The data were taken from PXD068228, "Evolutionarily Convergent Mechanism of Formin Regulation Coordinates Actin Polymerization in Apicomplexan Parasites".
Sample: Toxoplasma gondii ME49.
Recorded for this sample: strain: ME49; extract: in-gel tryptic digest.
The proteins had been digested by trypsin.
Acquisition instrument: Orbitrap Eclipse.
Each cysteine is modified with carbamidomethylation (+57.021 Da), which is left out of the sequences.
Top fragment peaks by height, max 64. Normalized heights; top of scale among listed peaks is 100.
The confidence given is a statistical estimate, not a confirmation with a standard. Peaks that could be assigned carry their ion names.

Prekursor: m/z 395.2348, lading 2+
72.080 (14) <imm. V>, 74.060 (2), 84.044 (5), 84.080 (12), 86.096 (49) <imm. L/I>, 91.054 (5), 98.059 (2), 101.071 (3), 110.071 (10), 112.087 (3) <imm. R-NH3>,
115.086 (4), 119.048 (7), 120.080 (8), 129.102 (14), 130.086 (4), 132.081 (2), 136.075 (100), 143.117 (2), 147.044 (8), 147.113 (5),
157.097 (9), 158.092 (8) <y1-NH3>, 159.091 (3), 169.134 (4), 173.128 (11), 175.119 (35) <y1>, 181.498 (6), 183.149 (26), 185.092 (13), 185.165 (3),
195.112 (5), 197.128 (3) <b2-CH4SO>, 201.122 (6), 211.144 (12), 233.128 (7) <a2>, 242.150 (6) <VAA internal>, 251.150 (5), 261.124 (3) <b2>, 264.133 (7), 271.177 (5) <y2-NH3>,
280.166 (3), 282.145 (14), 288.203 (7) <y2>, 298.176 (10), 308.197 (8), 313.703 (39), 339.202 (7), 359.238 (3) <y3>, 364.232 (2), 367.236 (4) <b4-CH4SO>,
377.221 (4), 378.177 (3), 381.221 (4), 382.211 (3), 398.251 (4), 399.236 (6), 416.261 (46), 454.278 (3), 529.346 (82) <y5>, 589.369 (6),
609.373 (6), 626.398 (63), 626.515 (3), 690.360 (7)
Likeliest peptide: LM[+15.9949]VAALR
How sure: probable
Modifications: oxidation on M2
Elemental formula: C34H64N10O9S
Calculated mass: 788.4578 Da
Matched intensity: 30%
Cleavages seen: 4 of 6
Precursor neutral mass: 788.455 Da
Order taken from the database: L1-M2, V3-A4